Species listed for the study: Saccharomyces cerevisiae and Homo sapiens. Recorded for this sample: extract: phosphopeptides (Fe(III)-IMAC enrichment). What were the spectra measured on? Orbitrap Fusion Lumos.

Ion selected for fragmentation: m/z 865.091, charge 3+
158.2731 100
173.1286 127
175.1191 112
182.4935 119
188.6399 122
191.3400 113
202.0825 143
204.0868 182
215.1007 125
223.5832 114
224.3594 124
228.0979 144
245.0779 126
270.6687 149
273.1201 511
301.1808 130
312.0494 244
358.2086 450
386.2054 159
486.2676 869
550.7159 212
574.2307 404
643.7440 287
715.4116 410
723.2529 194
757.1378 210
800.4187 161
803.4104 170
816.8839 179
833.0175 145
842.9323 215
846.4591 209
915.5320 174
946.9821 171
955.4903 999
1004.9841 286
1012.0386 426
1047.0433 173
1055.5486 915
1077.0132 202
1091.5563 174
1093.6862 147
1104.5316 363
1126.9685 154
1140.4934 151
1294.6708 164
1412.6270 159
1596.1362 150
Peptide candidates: no confident match
Neutral mass: 2592.251 Da